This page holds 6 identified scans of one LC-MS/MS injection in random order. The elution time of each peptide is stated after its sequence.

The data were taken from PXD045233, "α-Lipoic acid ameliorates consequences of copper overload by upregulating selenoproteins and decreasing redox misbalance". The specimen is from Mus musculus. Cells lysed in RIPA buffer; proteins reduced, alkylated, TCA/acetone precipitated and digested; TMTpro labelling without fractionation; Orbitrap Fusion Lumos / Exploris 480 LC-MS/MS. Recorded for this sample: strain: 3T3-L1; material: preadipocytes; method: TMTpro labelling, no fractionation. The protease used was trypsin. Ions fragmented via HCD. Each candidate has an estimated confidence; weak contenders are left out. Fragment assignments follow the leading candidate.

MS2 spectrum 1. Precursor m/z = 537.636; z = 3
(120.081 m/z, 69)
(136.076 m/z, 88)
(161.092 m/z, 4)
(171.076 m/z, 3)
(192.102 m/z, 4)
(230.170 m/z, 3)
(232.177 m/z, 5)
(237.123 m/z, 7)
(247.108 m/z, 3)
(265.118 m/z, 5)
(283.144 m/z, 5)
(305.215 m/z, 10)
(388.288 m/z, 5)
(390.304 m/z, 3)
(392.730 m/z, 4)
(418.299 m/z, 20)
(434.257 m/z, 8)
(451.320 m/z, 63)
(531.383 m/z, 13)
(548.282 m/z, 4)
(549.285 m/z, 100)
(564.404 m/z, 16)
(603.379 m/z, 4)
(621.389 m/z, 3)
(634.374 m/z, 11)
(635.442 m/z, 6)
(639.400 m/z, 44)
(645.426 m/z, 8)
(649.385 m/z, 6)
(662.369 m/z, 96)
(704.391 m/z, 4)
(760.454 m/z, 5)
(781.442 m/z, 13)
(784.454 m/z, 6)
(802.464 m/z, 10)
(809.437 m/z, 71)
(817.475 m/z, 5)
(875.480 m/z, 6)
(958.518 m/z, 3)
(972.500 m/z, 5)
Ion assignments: F immonium 120.081, Y immonium 136.076, int YT-CO 237.123, int YT-H2O 247.108, int YT 265.118, whole tag 305.215, y4-H2O++ 392.730, b1 434.257, y1 451.320, b2 549.285, y3-H2O 621.389, a3 634.374, y3 639.400, b3 662.369, a4 781.442, y4-H2O 784.454, y4 802.464, b4 809.437, b5 972.500
Call: [+304.2071]-EDIFYTSK[+304.2071]
ID confidence: firm
RT (min): 63.6

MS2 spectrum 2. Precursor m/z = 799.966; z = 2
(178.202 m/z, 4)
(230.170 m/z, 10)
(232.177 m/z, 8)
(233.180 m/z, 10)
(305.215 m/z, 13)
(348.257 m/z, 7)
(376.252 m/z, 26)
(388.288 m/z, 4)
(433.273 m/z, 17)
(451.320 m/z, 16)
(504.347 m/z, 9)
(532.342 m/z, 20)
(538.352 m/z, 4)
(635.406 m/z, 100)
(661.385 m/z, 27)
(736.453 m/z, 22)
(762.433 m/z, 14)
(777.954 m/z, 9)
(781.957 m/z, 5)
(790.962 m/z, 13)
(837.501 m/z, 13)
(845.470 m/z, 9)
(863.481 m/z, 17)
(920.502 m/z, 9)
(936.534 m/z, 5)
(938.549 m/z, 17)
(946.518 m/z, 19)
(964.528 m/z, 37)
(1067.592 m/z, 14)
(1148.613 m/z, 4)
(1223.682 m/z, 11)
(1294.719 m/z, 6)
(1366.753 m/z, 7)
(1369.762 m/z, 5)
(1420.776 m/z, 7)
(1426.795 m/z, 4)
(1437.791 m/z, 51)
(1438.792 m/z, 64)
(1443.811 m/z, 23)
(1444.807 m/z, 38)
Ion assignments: whole tag 305.215, a1 348.257, b1 376.252, b2 433.273, y1 451.320, a3 504.347, b3 532.342, y2 538.352, y3 635.406, b4 661.385, y4 736.453, b5 762.433, precursor-H2O++ 790.962, y5 837.501, b6-H2O 845.470, b6 863.481, a7 936.534, y6 938.549, b7-H2O 946.518, b7 964.528, y7 1067.592, b9 1148.613, y9 1223.682
Call: [+304.2071]-AGVETTTPSK[+304.2071]
ID confidence: firm
RT (min): 43.0

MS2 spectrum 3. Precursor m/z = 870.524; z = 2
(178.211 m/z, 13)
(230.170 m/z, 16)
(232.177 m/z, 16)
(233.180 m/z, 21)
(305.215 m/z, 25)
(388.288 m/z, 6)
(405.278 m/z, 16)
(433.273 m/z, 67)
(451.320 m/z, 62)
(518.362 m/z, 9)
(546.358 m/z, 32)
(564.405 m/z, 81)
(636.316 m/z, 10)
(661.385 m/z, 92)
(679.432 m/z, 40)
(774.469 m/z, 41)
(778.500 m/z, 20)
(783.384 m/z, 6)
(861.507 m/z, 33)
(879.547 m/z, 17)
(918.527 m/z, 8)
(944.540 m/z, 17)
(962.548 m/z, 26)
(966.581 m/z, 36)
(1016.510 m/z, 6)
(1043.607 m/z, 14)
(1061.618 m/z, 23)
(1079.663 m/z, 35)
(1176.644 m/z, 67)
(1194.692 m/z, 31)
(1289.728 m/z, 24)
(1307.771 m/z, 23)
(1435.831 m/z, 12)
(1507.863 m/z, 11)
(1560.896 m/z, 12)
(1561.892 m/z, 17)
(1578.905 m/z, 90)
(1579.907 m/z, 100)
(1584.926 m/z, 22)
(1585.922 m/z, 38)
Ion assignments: whole tag 305.215, a1 405.278, b1 433.273, y1 451.320, a2 518.362, b2 546.358, y2 564.405, b3 661.385, y3 679.432, b4 774.469, y4 778.500, b5 861.507, y5 879.547, b6-H2O 944.540, b6 962.548, y6 966.581, b7-H2O 1043.607, b7 1061.618, y7 1079.663, b8 1176.644, y8 1194.692, b9 1289.728, y9 1307.771
Call: [+304.2071]-QIDLSTVDLK[+304.2071]
ID confidence: firm
RT (min): 69.0

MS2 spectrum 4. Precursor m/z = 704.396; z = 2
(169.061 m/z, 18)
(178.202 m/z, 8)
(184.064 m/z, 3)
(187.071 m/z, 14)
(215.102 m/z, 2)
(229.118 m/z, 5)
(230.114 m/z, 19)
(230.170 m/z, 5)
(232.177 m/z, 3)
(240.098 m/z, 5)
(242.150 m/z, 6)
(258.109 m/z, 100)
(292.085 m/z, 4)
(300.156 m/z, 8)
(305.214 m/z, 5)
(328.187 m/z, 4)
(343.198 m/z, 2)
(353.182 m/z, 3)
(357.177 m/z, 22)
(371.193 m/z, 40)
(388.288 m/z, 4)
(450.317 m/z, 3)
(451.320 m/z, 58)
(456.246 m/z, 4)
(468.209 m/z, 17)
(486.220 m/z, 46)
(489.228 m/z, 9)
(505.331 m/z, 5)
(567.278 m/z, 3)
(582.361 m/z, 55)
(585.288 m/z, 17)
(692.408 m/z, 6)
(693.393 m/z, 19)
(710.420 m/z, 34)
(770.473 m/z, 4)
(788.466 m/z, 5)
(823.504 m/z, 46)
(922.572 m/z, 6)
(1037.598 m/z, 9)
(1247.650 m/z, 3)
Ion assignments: b2-H2O 169.061, b2 187.071, int DV 215.102, int LD 229.118, a3 230.114, b3-H2O 240.098, int LQ 242.150, b3 258.109, int ALD 300.156, whole tag 305.214, int LDV 328.187, a4 343.198, b4-H2O 353.182, int GALD 357.177, b4 371.193, y1 451.320, int DVLQ 456.246, b5-H2O 468.209, b5 486.220, b6-H2O 567.278, y2 582.361, b6 585.288, y3-H2O 692.408, y3-NH3 693.393, y3 710.420, y4 823.504, y5 922.572, y6 1037.598
Call: [+42.0106]-SGALDVLQMK[+304.2071]
ID confidence: firm
RT (min): 77.7

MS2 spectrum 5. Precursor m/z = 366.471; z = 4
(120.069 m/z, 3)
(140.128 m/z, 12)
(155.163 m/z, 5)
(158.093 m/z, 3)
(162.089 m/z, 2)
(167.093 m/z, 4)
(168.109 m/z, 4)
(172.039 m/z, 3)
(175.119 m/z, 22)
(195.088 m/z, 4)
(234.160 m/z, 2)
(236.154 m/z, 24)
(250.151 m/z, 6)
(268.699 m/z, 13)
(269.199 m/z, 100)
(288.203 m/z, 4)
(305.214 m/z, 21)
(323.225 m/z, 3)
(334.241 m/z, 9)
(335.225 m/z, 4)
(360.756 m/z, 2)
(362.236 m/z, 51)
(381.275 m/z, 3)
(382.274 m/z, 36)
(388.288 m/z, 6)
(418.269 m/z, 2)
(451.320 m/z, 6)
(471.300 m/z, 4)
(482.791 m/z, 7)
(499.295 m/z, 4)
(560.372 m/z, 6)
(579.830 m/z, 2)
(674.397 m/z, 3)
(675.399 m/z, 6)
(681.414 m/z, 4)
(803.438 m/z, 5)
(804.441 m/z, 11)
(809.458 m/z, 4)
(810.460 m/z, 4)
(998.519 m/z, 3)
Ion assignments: y1-NH3 158.093, y1 175.119, b2++ 250.151, y2 288.203, whole tag 305.214, a1 334.241, y3++ 360.756, b1 362.236, y4++ 418.269, a2 471.300, y5++ 482.791, b2 499.295
Call: [+304.2071]-GHEDK[+304.2071]IR
ID confidence: firm
RT (min): 29.9

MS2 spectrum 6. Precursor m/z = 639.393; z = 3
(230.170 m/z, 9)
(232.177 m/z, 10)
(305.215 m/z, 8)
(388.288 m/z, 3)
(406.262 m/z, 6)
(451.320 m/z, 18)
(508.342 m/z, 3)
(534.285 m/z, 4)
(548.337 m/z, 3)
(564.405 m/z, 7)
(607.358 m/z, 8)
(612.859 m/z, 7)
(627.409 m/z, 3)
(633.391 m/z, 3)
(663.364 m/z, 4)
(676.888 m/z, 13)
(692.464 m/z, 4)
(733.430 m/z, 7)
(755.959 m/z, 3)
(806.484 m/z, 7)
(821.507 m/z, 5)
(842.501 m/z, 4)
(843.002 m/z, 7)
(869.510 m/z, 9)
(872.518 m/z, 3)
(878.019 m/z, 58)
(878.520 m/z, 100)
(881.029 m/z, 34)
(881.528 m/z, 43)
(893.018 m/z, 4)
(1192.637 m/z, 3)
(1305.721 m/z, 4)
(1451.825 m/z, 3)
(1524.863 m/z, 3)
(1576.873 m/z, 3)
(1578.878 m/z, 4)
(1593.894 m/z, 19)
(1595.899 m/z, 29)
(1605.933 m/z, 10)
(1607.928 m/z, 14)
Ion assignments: whole tag 305.215, b1 406.262, y1 451.320, b4++ 548.337, y2 564.405, b5++ 612.859, y5++ 627.409, precursor-H2O+++ 633.391, b3 663.364, b6++ 676.888, y3 692.464, b7++ 733.430, y7++ 755.959, y4 821.507
Call: [+304.2071]-TQEK[+304.2071]EQIK[+304.2071]
ID confidence: firm
RT (min): 42.6